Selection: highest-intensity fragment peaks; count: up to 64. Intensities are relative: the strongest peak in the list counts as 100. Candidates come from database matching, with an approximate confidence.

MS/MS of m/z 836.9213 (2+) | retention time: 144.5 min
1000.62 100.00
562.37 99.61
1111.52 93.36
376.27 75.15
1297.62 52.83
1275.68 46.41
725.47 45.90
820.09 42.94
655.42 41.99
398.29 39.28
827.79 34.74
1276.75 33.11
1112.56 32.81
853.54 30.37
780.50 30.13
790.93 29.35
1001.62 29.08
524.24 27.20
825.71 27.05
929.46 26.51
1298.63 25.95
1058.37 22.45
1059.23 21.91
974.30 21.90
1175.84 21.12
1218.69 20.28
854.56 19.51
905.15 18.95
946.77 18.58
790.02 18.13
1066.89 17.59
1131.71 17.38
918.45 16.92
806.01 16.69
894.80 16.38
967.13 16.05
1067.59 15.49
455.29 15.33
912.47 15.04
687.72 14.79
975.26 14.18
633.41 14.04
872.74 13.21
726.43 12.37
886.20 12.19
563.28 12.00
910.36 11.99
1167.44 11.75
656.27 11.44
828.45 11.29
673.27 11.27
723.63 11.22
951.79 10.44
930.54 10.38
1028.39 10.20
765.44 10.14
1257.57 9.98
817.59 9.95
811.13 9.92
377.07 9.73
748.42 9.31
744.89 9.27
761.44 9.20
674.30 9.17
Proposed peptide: (+42.01)-AANVGSMFQYWK(+229.16)
Certainty: confident, 99%
Formula: C75[13C]4H114N17[15N]O20S
Explained intensity: 61%
Bond coverage: 10 of 11
Peak identities:
  1000.62 y5
  562.37 y2
  1111.52 b10
  376.27 y1
  1297.62 b11
  1275.68 y8
  725.47 y3
  655.42 b7-H2O
  398.29 b4
  827.79 precursor-H2O^2
  1276.75 y8 M+1
  1112.56 b10 M+1
  853.54 y4
  780.50 y11^2
  1001.62 y5 M+1
  524.24 b6-H2O
  1298.63 b11 M+1
  1218.69 y7
  854.56 y4 M+1
  1131.71 y6
  455.29 b5
  726.43 y3 M+1
  563.28 y2 M+1
  673.27 b7
  744.89 y10^2

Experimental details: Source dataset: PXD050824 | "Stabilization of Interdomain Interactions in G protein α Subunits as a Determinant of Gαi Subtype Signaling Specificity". The sample analysed here came from Homo sapiens. Digestion protease: trypsin. Spectra were acquired by CID fragmentation; the instrument was Orbitrap Fusion. MS2 resolution: low (0.5 m/z tolerance).